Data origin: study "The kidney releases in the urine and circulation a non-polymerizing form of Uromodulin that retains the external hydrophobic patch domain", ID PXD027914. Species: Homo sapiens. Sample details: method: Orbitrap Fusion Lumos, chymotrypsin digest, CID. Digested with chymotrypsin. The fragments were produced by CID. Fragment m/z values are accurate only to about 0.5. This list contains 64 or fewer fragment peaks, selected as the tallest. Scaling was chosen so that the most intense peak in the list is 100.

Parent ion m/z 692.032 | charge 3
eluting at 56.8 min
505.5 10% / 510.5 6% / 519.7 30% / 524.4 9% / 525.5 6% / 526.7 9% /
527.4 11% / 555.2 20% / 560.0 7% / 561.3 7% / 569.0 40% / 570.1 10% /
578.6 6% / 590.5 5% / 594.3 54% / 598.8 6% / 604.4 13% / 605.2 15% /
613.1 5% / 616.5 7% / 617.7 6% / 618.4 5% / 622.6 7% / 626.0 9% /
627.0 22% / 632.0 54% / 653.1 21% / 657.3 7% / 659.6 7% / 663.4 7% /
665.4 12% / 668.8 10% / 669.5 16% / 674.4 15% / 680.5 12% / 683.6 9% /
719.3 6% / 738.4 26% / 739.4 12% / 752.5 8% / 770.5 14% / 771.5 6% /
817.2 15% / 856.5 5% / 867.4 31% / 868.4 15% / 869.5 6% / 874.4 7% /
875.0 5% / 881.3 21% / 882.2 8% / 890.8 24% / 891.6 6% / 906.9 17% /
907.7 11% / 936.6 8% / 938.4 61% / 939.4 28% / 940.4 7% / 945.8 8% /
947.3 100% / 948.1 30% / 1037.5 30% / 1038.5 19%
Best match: SPEKSKLPGIVAEGRDDLY (99%)
Molecular formula: C91H148N24O31 | Monoisotopic mass: 2073.0742 Da | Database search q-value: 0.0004 | Protein: Antithrombin-III (SERPINC1, P01008) | Taxon: Homo sapiens | Neutral mass: 2073.074 Da | Residues the ladder does not order: S1-K4, S5-K6, P8-I10, G14-D17
Explained peaks:
y6 738.4
y7 +E 867.4
y8 +A 938.4
y9 +V 1037.5
y12^2 +PGI 653.1
y15^2 +SKL 817.2
b6 657.3
b7 +L 770.5
b11^2 569.0
b13^2 +AE 668.8
b17^2 890.8
b17^3 594.3
b18^2 +L 947.3
b18^3 632.0
b7-H2O 752.5
b10^2 or y9^2 519.7
b12^2 or y11^2 604.4
y16^2 or b17-H2O^2 881.3
y6 M+1 739.4
b7 M+1 771.5
y7 M+1 868.4
y8 M+1 939.4
y9 M+1 1038.5